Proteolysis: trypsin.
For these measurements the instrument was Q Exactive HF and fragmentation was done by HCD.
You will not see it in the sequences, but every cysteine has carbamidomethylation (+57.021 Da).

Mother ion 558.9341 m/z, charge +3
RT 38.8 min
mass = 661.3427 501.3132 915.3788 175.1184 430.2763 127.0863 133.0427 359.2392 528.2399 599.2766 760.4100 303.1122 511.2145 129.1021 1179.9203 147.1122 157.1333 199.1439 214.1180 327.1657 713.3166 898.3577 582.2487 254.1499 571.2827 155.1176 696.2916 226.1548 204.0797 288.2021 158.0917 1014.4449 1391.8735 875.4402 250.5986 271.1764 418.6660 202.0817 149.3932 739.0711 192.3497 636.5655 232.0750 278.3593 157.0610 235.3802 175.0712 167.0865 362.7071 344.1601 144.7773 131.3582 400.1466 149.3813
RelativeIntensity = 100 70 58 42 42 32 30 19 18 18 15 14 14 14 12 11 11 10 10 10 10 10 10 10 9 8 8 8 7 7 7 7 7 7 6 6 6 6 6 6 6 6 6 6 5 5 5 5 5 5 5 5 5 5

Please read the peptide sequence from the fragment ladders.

The precursor has m/z 558.9341 and charge 3+, which gives a neutral mass of 1673.780 Da.

y series (read from the C-terminus; start 19.018, water plus a proton):
y1 175.1184: +156.1006 = R
y2 288.2021: +113.0837 = L/I
y3 359.2392: +71.0371 = A
y4 430.2763: +71.0371 = A
y5 501.3132: +71.0369 = A
y6 661.3427: +160.0295 = C(+57.02)
y7 760.4100: +99.0673 = V
y8 875.4402: +115.0302 = D
The last y ion falls 799.35 short of MH+, which corresponds to a gap (residues unknown)

b ions: N-terminus first, starting mass one proton (1.007):
b1 155.1176: +154.1103 = K with the terminal +26.02
b3 327.1657: +172.0481 = tentatively D + G, order unknown
b5 528.2399: +201.0742 = tentatively N + S, order unknown
b6 599.2766: +71.0367 = A
b7 713.3166: +114.0400 = N
b9 915.3788: +202.0622 = tentatively A + M, or D + S, order unknown
b10 1014.4449: +99.0661 = V

Between the cleavages of b 713.3166 and y 875.4402, by the precursor mass: 87.04 = S

Combined: [Delta:H(2)C(2)]-K<172.0481><201.0742>ANSDVCAAALR. These steps give only the mass of each gap. L = Leu or Ile.

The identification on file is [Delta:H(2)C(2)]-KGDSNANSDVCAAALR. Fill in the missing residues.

172.0481: GD, 172.048 by calculation
201.0742: SN, 201.075 by calculation
Peptide mass: 1673.779 Da (calculated).

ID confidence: highly likely
Interpreted peaks:
661.34,y6
501.31,y5
915.38,b9
175.12,y1
430.28,y4
133.04,imm. C(cam)
359.24,y3
528.24,b5
599.28,b6
760.41,y7
303.11,CAA internal
511.21,b5-NH3
214.12,AAA internal
327.17,b3
713.32,b7
898.36,b9-NH3
582.25,b6-NH3
571.28,a6
155.12,b1
696.29,b7-NH3
204.08,CA-CO internal
288.20,y2
158.09,y1-NH3
1014.44,b10
875.44,y8
271.18,y2-NH3
202.08,SN internal
232.08,CA internal